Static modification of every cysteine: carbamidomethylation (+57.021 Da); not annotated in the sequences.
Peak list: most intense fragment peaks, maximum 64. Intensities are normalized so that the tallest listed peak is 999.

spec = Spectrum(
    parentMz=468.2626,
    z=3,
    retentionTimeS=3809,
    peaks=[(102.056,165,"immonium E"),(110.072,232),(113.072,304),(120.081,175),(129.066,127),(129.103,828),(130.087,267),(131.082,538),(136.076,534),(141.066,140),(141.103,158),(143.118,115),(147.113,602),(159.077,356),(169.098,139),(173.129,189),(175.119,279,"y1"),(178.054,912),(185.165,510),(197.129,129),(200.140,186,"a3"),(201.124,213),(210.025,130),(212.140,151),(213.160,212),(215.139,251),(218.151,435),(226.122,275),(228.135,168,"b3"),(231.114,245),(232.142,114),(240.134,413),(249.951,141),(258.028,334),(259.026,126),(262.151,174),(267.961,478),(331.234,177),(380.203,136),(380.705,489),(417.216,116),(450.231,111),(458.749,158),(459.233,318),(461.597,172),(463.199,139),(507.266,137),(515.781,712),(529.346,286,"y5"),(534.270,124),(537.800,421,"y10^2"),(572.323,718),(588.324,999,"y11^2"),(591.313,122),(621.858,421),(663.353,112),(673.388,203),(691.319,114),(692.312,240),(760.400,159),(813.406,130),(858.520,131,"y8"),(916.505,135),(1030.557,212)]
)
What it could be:
* GGITSESNKGLIAR (confidence 0.90)
PTMs: none; Theoretical neutral mass: 1401.7576 Da; Intensity explained: 15%; Bond coverage: 5 of 13; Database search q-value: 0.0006; Source protein: Deadenylation-dependent mRNA-decapping factor PAT1 (PAT1, P25644); Location: 316-329; Species: Saccharomyces cerevisiae; Precursor neutral mass: 1401.766 Da; Order not fixed by the main ion series: G1-I3, S5-E6, S7-K9, G10-A13

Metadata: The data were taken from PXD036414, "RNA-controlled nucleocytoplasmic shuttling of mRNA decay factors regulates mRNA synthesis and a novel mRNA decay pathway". The sample material stems from Saccharomyces cerevisiae. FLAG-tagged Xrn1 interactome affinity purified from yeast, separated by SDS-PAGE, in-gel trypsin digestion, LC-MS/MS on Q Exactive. Conditions of this sample: treatment: anti-FLAG pull-down (bait Xrn1-FLAG); extract: SDS-PAGE in-gel tryptic digest. Protein digestion was performed with trypsin. Instrument: Q Exactive, HCD.